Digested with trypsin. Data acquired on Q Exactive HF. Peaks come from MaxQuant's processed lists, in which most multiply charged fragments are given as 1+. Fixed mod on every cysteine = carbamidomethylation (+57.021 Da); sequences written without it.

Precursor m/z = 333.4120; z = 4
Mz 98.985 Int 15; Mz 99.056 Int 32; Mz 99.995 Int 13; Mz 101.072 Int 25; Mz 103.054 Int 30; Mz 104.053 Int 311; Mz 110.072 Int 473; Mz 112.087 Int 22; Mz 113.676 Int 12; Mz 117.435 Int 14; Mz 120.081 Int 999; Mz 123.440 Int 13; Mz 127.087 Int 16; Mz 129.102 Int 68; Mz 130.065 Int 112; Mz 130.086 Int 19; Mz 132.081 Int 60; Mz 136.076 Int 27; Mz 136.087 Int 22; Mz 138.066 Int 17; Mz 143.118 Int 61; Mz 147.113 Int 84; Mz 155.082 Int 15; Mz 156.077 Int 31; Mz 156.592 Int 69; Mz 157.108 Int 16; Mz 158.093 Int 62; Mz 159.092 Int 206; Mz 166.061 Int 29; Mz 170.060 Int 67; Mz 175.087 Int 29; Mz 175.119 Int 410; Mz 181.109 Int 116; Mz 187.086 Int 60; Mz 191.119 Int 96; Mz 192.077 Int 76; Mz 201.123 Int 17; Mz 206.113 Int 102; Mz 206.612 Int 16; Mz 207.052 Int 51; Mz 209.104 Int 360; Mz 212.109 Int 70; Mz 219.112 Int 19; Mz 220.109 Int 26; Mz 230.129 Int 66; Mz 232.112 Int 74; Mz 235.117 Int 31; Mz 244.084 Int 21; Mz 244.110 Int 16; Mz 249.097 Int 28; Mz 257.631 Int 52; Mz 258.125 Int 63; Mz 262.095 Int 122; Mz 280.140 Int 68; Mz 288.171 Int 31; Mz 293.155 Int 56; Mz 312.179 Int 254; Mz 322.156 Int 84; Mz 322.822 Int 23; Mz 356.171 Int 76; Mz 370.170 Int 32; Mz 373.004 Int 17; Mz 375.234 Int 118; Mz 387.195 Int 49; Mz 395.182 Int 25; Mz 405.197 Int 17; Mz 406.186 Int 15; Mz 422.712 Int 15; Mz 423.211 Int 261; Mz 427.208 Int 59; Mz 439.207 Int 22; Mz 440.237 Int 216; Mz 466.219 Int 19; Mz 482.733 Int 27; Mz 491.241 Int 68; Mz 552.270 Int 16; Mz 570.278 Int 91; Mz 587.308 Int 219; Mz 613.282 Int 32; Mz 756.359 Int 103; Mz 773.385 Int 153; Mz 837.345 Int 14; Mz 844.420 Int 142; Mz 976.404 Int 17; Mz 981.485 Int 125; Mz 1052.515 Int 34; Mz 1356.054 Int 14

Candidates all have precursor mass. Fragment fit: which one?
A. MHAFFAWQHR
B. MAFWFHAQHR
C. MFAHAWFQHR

(C)
The counts of b and y ions that match are 7 for A, 6 for B and 13 for C.

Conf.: 0.99
Interpreted peaks:
* 175.12 = y1
* 312.18 = y2
* 156.59 = y2++
* 440.24 = y3
* 587.31 = y4
* 773.39 = y5
* 387.20 = y5++
* 844.42 = y6
* 422.71 = y6++
* 981.49 = y7
* 491.24 = y7++
* 1052.52 = y8
* 244.11 = b4++
* 157.11 = y1-H2O
* 158.09 = y1-NH3
* 423.21 = y3-NH3
* 212.11 = y3-NH3++
* 570.28 = y4-NH3
* 756.36 = y5-NH3
* 482.73 = y7-NH3++
* 322.16 = a3
* 181.11 = internal AH-CO
* 191.12 = internal FA-CO
* 209.10 = internal AH
* 219.11 = internal FA
* 230.13 = internal AW-CO
* 258.13 = internal AW
* 280.14 = internal AHA
* 356.17 = internal FAH
* 395.18 = internal HAW
* 427.21 = internal FAHA
* 466.22 = internal AHAW
* 101.07 = immonium Q
* 104.05 = immonium M
* 110.07 = immonium H
* 112.09 = immonium R-NH3
* 120.08 = immonium F
* 159.09 = immonium W